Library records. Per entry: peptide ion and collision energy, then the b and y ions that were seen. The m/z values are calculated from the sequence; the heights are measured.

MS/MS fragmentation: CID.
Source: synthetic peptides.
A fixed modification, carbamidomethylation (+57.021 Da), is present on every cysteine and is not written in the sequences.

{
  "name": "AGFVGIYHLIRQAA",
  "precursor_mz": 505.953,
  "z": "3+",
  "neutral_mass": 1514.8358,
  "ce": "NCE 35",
  "peakList": {"571.327": [999, "y10++"], "620.862": [410, "y11++"], "694.396": [330, "y12++"], "375.203": [150, "b4"], "486.275": [150, "y8++"], "276.134": [130, "b3"], "542.817": [120, "y9++"], "722.907": [110, "y13++"], "713.901": [50, "b13++"], "432.224": [40, "b5"], "404.743": [30, "y7++"], "545.308": [30, "b6"], "445.252": [20, "y4"], "479.761": [20, "b9++"], "558.336": [20, "y5"], "671.420": [20, "y6"], "678.383": [20, "b12++"], "423.219": [10, "b8++"], "614.353": [10, "b11++"]}
}

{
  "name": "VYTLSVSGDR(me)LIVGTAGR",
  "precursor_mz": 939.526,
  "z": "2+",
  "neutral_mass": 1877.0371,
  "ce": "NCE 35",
  "peakList": {"478.804": [999, "y9++"], "922.452": [250, "b9"], "786.483": [220, "y8"], "673.399": [210, "y7"], "956.600": [200, "y9"], "560.315": [190, "y6"], "1417.805": [180, "b13"], "461.247": [170, "y5"], "1318.737": [160, "b12"], "808.460": [120, "y16++"], "364.187": [80, "b3"], "1703.933": [80, "b17"], "1092.568": [70, "b10"], "757.936": [60, "y15++"], "1205.652": [60, "b11"], "564.303": [40, "b5"], "701.394": [40, "y14++"], "1474.826": [40, "b14"], "1575.874": [40, "b15"], "303.178": [30, "y3"], "536.317": [30, "y10++"], "608.344": [30, "y12++"], "657.878": [30, "y13++"], "663.371": [30, "b6"], "404.225": [20, "y4"], "603.330": [20, "b11++"], "659.872": [20, "b12++"], "709.406": [20, "b13++"], "750.403": [20, "b7"], "807.425": [20, "b8"], "889.992": [20, "y17++"], "1215.680": [20, "y12"], "1646.911": [20, "b16"], "477.271": [10, "b4"], "546.788": [10, "b10++"], "737.917": [10, "b14++"], "788.441": [10, "b15++"], "1401.781": [10, "y14"]}
}

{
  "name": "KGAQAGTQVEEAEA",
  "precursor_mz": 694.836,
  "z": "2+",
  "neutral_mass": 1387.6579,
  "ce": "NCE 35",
  "peakList": {"650.312": [999, "b13++"], "585.791": [370, "b12++"], "1170.575": [170, "b12"], "841.453": [130, "b9"], "970.495": [120, "b10"], "1099.538": [110, "b11"], "550.273": [90, "b11++"], "548.220": [60, "y5"], "614.326": [60, "b7"], "742.384": [60, "b8"], "647.288": [40, "y6"], "385.219": [30, "b4"], "456.257": [30, "b5"], "485.751": [30, "b10++"], "290.135": [20, "y3"], "419.177": [20, "y4"], "775.347": [20, "y7"], "933.416": [20, "y9"], "1004.453": [20, "y10"], "513.278": [10, "b6"]}
}

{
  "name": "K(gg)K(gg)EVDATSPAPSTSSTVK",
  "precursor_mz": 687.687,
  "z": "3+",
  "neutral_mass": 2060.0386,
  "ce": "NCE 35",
  "peakList": {"974.515": [999, "y10"], "806.425": [859, "y8"], "544.273": [839, "b8++"], "487.761": [799, "y10++"], "628.318": [609, "b10++"], "531.277": [410, "y11++"], "1087.538": [370, "b8"], "403.716": [350, "y8++"], "1000.506": [150, "b7"], "500.757": [130, "b7++"], "592.799": [100, "b9++"], "1061.547": [100, "y11"], "877.463": [90, "y9"], "899.458": [80, "b6"], "521.293": [50, "y5"], "450.233": [40, "b6++"], "581.801": [40, "y12++"], "614.326": [40, "b3"], "709.373": [40, "y7"], "713.394": [40, "b4"], "957.974": [40, "b17++"], "1255.628": [40, "b10"], "439.235": [30, "y9++"], "622.341": [30, "y6"], "828.421": [30, "b5"], "357.201": [20, "b4++"], "434.261": [20, "y4"], "485.283": [20, "b2"], "674.833": [20, "y14++"], "814.400": [20, "b14++"], "414.714": [10, "b5++"], "617.320": [10, "y13++"], "720.360": [10, "b12++"], "788.889": [10, "y16++"], "908.440": [10, "b16++"], "1162.595": [10, "y12"]}
}

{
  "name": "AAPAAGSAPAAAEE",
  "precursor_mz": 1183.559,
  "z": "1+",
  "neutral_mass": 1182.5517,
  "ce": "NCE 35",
  "peakList": {"1041.485": [999, "y12"], "587.267": [589, "y6"], "1036.506": [280, "b13"], "907.463": [240, "b12"], "836.426": [210, "b11"], "873.395": [110, "y10"], "658.304": [90, "y7"], "597.299": [80, "b8"], "765.389": [80, "b10"], "802.358": [80, "y9"], "694.352": [40, "b9"], "526.262": [20, "b7"], "745.336": [20, "y8"]}
}

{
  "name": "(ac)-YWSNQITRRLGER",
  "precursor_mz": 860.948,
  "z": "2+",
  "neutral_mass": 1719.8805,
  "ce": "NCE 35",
  "peakList": {"773.892": [999, "b12++"], "1546.776": [140, "b12"], "834.378": [60, "b6"], "709.370": [40, "b11++"], "1091.527": [40, "b8"], "474.267": [30, "y4"], "1417.734": [30, "b11"], "624.318": [20, "b9++"], "630.368": [20, "y5"], "680.860": [20, "b10++"], "721.294": [20, "b5"], "786.469": [20, "y6"], "564.833": [10, "y9++"], "1247.628": [10, "b9"]}
}

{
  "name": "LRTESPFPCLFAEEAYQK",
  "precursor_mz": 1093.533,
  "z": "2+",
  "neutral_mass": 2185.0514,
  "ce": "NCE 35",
  "peakList": {"831.436": [999, "b7"], "1355.630": [719, "y11"], "1348.672": [440, "b11"], "1201.603": [330, "b10"], "1548.752": [330, "b13"], "1677.794": [320, "b14"], "985.463": [300, "y8"], "1748.831": [290, "b15"], "838.394": [280, "y7"], "839.401": [260, "b14++"], "509.272": [240, "y4"], "1419.709": [240, "b12"], "1911.895": [240, "b16"], "500.283": [210, "b4"], "587.315": [200, "b5"], "1020.480": [200, "b17++"], "638.314": [190, "y5"], "767.357": [170, "y6"], "438.235": [160, "y3"], "1599.751": [160, "y13"], "874.919": [150, "b15++"], "1686.783": [130, "y14"], "956.451": [80, "b16++"], "774.879": [70, "b13++"], "928.489": [70, "b8"], "1258.577": [60, "y10"], "371.240": [50, "b3"], "958.940": [40, "y16++"], "1916.874": [40, "y16"], "601.305": [30, "b10++"], "684.367": [30, "b6"], "710.358": [30, "b12++"], "1098.547": [30, "y9"], "1502.698": [30, "y12"], "674.840": [20, "b11++"], "800.379": [20, "y13++"], "843.895": [20, "y14++"], "1036.991": [20, "y17++"], "544.763": [10, "b9++"], "678.319": [10, "y11++"], "1815.826": [10, "y15"]}
}